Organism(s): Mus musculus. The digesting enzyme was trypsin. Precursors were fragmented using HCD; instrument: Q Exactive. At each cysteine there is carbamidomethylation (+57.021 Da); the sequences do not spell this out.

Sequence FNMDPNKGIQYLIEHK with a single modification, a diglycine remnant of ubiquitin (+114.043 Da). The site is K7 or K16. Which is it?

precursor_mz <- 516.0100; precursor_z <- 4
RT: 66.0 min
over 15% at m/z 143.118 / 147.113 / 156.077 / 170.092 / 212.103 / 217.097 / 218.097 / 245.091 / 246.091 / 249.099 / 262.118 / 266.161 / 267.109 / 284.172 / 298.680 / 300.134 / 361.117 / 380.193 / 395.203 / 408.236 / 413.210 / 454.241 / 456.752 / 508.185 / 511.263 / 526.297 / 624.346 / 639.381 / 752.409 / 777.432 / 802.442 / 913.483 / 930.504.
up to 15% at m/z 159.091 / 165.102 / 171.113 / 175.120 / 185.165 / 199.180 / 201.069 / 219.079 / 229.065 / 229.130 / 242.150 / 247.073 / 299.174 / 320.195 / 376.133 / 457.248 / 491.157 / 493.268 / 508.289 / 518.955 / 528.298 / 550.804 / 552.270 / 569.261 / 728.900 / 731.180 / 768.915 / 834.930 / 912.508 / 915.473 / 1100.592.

It is on K7, making the peptide FNMDPNK(gg)GIQYLIEHK. y(2) at 284.172, y(4) at 526.297 and y(6) at 802.442 can be matched with the modification on K7, but not with it on K16.

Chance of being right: 99%
Fragment annotation: [(147.113, "y(1)"), (284.172, "y(2)"), (413.210, "y(3)"), (526.297, "y(4)"), (639.381, "y(5)"), (320.195, "y(5) 2+"), (802.442, "y(6)"), (930.504, "y(7)"), (550.804, "y(9) 2+"), (728.900, "y(11) 2+"), (777.432, "y(12) 2+"), (834.930, "y(13) 2+"), (262.118, "b(2)"), (508.185, "b(4)"), (266.161, "y(2)-H2O"), (395.203, "y(3)-H2O"), (508.289, "y(4)-H2O"), (913.483, "y(7)-NH3"), (456.752, "y(7)-H2O 2+"), (768.915, "y(12)-NH3 2+"), (245.091, "b(2)-NH3"), (376.133, "b(3)-NH3"), (491.157, "b(4)-NH3"), (143.118, "internal-GI-CO"), (171.113, "internal-GI"), (212.103, "internal-PN"), (218.097, "internal-NM-CO"), (219.079, "internal-MD-CO"), (242.150, "internal-IQ"), (246.091, "internal-NM"), (247.073, "internal-MD"), (249.099, "internal-EH-H2O"), (267.109, "internal-EH"), (361.117, "internal-NMD"), (380.193, "internal-IEH"), (454.241, "internal-PNK(gg)"), (511.263, "internal-PNK(gg)G"), (624.346, "internal-PNK(gg)GI"), (752.409, "internal-PNK(gg)GIQ")]